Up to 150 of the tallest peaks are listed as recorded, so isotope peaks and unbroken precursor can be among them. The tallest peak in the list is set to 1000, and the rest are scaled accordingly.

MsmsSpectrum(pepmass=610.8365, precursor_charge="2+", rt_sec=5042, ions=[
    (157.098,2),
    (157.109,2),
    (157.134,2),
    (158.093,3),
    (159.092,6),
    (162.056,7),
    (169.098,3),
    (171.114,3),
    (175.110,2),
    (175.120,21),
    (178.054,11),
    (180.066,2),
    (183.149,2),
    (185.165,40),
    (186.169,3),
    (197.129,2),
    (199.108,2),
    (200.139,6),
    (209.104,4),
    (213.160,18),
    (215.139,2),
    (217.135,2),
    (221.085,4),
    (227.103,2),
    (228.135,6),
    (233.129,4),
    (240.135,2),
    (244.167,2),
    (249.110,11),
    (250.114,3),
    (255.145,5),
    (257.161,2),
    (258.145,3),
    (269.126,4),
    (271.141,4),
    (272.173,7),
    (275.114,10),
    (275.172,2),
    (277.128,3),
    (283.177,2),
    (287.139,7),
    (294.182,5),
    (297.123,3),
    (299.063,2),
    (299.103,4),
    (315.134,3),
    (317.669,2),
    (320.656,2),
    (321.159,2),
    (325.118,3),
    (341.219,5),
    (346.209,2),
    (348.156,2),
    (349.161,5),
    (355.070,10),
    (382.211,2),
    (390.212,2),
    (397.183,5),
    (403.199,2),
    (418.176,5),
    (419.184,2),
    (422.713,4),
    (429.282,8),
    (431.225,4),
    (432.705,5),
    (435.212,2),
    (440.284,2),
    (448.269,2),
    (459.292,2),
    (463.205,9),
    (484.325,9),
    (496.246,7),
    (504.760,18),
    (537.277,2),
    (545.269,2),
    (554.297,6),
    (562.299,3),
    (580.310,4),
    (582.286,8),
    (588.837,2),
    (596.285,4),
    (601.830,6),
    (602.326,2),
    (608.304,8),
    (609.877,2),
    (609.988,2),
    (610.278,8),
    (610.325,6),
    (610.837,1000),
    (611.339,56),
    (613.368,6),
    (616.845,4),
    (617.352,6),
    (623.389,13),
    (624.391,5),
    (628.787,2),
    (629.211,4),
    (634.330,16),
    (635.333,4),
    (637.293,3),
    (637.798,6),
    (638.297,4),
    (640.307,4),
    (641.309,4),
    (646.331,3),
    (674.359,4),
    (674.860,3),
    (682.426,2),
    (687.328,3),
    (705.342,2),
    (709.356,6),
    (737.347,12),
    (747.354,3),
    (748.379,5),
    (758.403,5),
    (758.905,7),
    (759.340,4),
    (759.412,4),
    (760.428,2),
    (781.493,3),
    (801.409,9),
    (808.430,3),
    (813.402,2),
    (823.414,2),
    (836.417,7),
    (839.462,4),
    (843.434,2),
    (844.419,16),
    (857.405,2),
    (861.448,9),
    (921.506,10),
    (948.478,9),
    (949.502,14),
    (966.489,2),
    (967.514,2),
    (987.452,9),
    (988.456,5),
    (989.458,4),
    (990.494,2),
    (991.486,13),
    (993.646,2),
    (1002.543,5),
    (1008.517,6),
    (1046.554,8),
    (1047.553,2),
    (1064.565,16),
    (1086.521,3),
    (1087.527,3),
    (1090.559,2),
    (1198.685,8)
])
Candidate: LVFPEEVLPR, carrying a sodium ion in place of a proton (+21.982 Da) at an undetermined site
Confidence: 0.90
Competing matches: none
Protein's organism: Chlamydomonas reinhardtii
Neutral mass: 1219.658 Da
Explained peaks:
610.837 precursor^2+
611.339 precursor^2+ isotope
185.165 a2
175.120 y1
504.760 y8^2+
213.160 b2
844.419 y7-NH3
949.502 b8
991.486 y8-NH3
737.347 b6
921.506 a8
861.448 y7
484.325 y4
608.304 b5
1046.554 b9
272.173 y2
496.246 y8-NH3^2+
836.417 b7
1008.517 y8
613.368 y5
554.297 y9^2+
709.356 a6
601.830 precursor-H2O^2+
255.145 y2-NH3
422.713 y7-NH3^2+
431.225 y7^2+
580.310 a5
158.093 y1-NH3
186.169 a2 isotope
157.109 y1-H2O
990.494 y8-H2O
1090.559 y9-NH3
1047.553 b9 isotope
843.434 y7-H2O

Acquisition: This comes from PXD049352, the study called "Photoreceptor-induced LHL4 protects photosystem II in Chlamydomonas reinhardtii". Organism of origin: Chlamydomonas reinhardtii. Proteins were subjected to digestion with trypsin. The spectra were recorded on Orbitrap Exploris 480.